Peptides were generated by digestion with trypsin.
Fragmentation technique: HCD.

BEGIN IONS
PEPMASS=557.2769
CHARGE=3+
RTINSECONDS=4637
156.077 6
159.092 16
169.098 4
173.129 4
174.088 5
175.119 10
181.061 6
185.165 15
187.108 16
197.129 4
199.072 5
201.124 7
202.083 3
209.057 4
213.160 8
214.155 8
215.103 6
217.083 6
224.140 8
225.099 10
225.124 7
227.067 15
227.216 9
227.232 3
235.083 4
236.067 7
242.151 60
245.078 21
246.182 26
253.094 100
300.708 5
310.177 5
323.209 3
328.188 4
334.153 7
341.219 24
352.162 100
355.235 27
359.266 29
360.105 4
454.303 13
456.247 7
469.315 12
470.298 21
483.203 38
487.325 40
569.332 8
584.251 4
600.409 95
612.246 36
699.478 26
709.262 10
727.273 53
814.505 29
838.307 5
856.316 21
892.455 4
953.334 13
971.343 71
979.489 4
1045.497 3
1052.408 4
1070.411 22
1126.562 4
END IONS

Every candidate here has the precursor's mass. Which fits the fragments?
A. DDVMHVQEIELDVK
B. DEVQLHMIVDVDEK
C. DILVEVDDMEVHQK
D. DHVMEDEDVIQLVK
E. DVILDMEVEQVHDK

Answer D: DHVMEDEDVIQLVK.

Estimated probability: 99%
What each peak is: {"253.094": "b(2)", "352.162": "b(3)", "600.409": "y(5)", "971.343": "b(8)", "242.151": "int(IQ)", "727.273": "b(6)", "487.325": "y(4)", "483.203": "b(4)", "612.246": "b(5)", "359.266": "y(3)", "814.505": "y(7)", "355.235": "int(IQL)", "246.182": "y(2)", "699.478": "y(6)", "341.219": "int(VIQ)", "1070.411": "b(9)", "470.298": "y(4)-NH3", "245.078": "int(ED)", "856.316": "b(7)", "187.108": "int(DV-CO)", "185.165": "int(VI-CO)", "227.067": "int(ED-H2O)", "953.334": "b(8)-H2O", "454.303": "int(VIQL)", "469.315": "y(4)-H2O", "709.262": "b(6)-H2O", "225.099": "a(2)", "214.155": "int(IQ-CO)", "213.160": "int(VI)", "334.153": "b(3)-H2O", "456.247": "int(DVIQ)", "217.083": "int(ED-CO)", "215.103": "int(DV)", "300.708": "y(5)^2+", "838.307": "b(7)-H2O", "1052.408": "b(9)-H2O", "328.188": "int(DVI)", "584.251": "a(5)", "235.083": "b(2)-H2O", "360.105": "int(DED)"}